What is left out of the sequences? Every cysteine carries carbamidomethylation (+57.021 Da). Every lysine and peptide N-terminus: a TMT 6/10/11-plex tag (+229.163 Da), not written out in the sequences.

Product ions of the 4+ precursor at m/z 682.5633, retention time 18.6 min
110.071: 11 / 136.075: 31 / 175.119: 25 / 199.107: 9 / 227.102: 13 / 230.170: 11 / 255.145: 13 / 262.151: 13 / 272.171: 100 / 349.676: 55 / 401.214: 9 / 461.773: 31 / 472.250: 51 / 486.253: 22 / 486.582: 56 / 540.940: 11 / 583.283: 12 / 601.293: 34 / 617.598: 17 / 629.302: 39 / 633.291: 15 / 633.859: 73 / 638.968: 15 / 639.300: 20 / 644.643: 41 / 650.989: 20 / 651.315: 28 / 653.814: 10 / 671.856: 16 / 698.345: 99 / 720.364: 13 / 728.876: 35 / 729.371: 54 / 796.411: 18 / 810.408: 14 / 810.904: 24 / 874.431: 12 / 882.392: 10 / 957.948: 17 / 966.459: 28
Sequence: RAPPRDYQENYQS(+79.97)DPEAEPR
Match confidence: firm, 99%
Elemental formula: C110[13C]4H173N33[15N]O42P | Calculated mass: 2726.2289 Da | Error: -1.8 ppm | Backbone bonds with an ion: 11 of 19 | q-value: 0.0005 | From protein: Y-box-binding protein 1 (ybx1, B5DE31) | Protein positions: 132-151 | Species: Danio rerio
Ions assigned:
- imm Y, 136.075
- y_1, 175.119
- int PE-CO, 199.107
- int PE, 227.102
- whole tag, 230.170
- y_2-NH3, 255.145
- y_2, 272.171
- y_6²⁺, 349.676
- y_3, 401.214
- b_6²⁺, 461.773
- y_4, 472.250
- b_10³⁺, 486.253
- y_5-H2O, 583.283
- y_5, 601.293
- int PPRDY, 629.302
- b_9²⁺, 671.856
- y_6, 698.345
- b_10-NH3²⁺, 720.364
- b_10²⁺, 728.876
- b_10²⁺ isotope, 729.371
- b_11²⁺, 810.408
- b_11²⁺ isotope, 810.904
- b_12²⁺, 874.431
- y_8-H3PO4, 882.392
- b_14-H3PO4²⁺, 966.459

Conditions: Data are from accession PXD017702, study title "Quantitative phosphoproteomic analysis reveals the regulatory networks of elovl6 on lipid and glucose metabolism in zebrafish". The origin of the sample is Danio rerio. Sample details: material: liver; extract: IMAC phosphopeptide enrichment; tmt mix: wild type and elovl6 knockout livers. Proteins were proteolysed with trypsin. For these measurements the instrument was Q Exactive Plus and fragmentation was done by HCD.